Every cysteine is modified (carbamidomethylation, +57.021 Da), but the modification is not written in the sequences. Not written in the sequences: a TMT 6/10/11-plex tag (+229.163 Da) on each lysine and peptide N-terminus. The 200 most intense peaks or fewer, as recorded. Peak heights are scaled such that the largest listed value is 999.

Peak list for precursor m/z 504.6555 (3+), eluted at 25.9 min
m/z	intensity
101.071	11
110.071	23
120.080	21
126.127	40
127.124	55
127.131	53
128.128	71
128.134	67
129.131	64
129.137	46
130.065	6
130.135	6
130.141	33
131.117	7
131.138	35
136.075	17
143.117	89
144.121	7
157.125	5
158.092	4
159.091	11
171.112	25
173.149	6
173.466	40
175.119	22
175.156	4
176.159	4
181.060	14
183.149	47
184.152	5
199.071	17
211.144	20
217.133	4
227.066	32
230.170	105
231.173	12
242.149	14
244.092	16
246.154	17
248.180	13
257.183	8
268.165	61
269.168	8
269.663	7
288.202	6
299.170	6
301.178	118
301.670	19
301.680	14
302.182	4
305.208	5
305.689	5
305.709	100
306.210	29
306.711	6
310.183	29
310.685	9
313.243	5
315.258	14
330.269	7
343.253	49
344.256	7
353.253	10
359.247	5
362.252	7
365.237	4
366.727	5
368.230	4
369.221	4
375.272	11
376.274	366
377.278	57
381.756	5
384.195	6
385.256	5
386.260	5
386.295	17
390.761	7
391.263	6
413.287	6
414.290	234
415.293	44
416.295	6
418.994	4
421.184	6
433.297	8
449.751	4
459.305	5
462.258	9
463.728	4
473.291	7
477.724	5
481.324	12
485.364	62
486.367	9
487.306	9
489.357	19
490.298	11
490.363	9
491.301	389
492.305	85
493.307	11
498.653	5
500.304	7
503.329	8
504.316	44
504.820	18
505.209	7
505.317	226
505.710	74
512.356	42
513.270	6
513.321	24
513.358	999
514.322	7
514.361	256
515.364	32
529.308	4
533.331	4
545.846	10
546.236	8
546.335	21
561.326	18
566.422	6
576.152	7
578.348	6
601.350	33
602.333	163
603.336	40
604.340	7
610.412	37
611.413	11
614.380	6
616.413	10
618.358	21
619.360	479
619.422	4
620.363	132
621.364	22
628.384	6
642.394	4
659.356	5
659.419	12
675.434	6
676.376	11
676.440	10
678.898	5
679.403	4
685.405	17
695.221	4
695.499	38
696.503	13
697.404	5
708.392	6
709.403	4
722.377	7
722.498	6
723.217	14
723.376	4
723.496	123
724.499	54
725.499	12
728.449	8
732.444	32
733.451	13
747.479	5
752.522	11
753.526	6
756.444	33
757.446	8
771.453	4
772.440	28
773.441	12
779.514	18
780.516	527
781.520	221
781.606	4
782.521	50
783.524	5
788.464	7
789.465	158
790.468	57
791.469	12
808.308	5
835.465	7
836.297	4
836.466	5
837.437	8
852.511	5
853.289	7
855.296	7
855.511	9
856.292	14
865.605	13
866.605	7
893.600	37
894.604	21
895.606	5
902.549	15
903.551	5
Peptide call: LAVPIGIQDK - 99%
Mods: only the fixed ones | Calculated monoisotopic mass: 1510.9489 Da | Precursor mass error: -2.8 ppm | Share of listed intensity explained: 81%
Fragment matches: 376.274 y(1) +K, 491.301 y(2) +D, 246.154 y(2)^2+, 619.360 y(3) +Q, 310.183 y(3)^2+, 732.444 y(4) +I, 366.727 y(4)^2+, 789.465 y(5) +G, 902.549 y(6) +I, 500.304 y(7)^2+ +P, 343.253 b(1) +L, 414.290 b(2) +A, 513.358 b(3) +V, 610.412 b(4) +P, 723.496 b(5) +I, 780.516 b(6) +G, 893.600 b(7) +I, 359.247 y(1)-NH3, 473.291 y(2)-H2O, 601.350 y(3)-H2O, 602.333 y(3)-NH3, 301.178 y(3)-H2O^2+, 301.670 y(3)-NH3^2+, 771.453 y(5)-H2O, 772.440 y(5)-NH3, 315.258 a(1), 386.295 a(2), 485.364 a(3), 695.499 a(5), 752.522 a(6), 865.605 a(7), 498.653 parent-H2O^3+, 143.117 int. AV-CO, 171.112 int. AV, 183.149 int. PI-CO, 211.144 int. PI, 242.149 int. IQ, 244.092 int. QD, 268.165 int. AVP, 299.170 int. GIQ, 101.071 imm. Q, 230.170 intact tag, 126.127 tag reporter, 127.124 tag reporter, 127.131 tag reporter, 128.128 tag reporter, 128.134 tag reporter, 129.131 tag reporter, 129.137 tag reporter, 130.135 tag reporter, 130.141 tag reporter, 131.138 tag reporter, 144.121 int. AV-CO isotope, 184.152 int. PI-CO isotope, 231.173 intact tag isotope, 269.168 int. AVP isotope, 301.680 y(3)-H2O^2+ isotope, 302.182 y(3)-H2O^2+ 2nd isotope, 310.685 y(3)^2+ isotope, 344.256 b(1) isotope, 377.278 y(1) isotope, 415.293 b(2) isotope, 416.295 b(2) 2nd isotope, 486.367 a(3) isotope, 492.305 y(2) isotope, 493.307 y(2) 2nd isotope, 514.361 b(3) isotope, 515.364 b(3) 2nd isotope, 603.336 y(3)-NH3 isotope, 604.340 y(3)-NH3 2nd isotope, 611.413 b(4) isotope, 620.363 y(3) isotope, 621.364 y(3) 2nd isotope, 696.503 a(5) isotope, 724.499 b(5) isotope, 725.499 b(5) 2nd isotope, 733.451 y(4) isotope, 753.526 a(6) isotope, 773.441 y(5)-NH3 isotope, 781.520 b(6) isotope, 782.521 b(6) 2nd isotope, 783.524 b(6) 3rd isotope, 790.468 y(5) isotope, 791.469 y(5) 2nd isotope, 866.605 a(7) isotope, 894.604 b(7) isotope, 895.606 b(7) 2nd isotope, 903.551 y(6) isotope

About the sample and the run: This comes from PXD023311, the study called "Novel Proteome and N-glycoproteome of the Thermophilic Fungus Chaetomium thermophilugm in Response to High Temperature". Organism: Thermochaetoides thermophila. Digest: trypsin. Instrument: Q Exactive Plus; fragmentation: HCD.